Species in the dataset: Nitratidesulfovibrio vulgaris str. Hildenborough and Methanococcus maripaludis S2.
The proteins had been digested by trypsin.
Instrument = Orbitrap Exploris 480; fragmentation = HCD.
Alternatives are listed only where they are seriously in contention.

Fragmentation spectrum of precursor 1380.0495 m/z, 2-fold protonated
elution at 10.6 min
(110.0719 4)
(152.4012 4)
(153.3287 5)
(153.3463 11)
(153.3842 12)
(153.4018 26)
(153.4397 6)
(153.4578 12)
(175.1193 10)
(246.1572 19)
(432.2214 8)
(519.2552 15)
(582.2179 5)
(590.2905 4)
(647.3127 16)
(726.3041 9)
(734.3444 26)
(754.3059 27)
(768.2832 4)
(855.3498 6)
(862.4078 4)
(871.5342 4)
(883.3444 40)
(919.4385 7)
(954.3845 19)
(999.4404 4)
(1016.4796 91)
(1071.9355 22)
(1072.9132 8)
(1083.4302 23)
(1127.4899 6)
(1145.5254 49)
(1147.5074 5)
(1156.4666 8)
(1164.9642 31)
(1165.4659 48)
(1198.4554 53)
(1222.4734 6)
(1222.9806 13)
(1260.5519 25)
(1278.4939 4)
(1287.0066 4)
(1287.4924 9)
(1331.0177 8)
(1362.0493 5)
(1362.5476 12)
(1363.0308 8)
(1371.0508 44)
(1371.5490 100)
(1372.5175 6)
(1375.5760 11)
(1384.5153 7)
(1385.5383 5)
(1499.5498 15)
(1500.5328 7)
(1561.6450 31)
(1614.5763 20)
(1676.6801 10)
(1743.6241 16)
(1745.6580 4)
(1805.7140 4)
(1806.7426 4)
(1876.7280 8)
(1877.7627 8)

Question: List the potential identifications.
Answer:
1) VSEDGEHEAEDGEDDEPGQSGASGEAR (firm)

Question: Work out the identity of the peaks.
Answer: 110.0719 is Imm-H, 175.1193 is y1, 246.1572 is y2, 432.2214 is y4, 519.2552 is y5, 590.2905 is y6, 647.3127 is y7, 726.3041 is a7, 734.3444 is y8, 754.3059 is b7, 855.3498 is a8, 862.4078 is y9, 883.3444 is b8, 919.4385 is y10, 954.3845 is b9, 999.4404 is y11-NH3, 1016.4796 is y11, 1071.9355 is y21 2+, 1083.4302 is b10, 1145.5254 is y12, 1156.4666 is y23-NH3 2+, 1164.9642 is y23 2+, 1165.4659 is y23 2+ isotope, 1198.4554 is b11, 1222.4734 is y24 2+, 1222.9806 is y24 2+ isotope, 1260.5519 is y13, 1278.4939 is y25-NH3 2+, 1287.0066 is y25 2+, 1371.0508 is precursor-H2O 2+, 1371.5490 is precursor-NH3 2+, 1375.5760 is y14, 1384.5153 is b13, 1499.5498 is b14, 1561.6450 is y16, 1614.5763 is b15, 1676.6801 is y17, 1743.6241 is b16, 1805.7140 is y18, 1876.7280 is y19

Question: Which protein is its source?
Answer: Amphi-Trp domain-containing protein (DVU_3217, Q726D6, Nitratidesulfovibrio vulgaris), residues 73 to 99.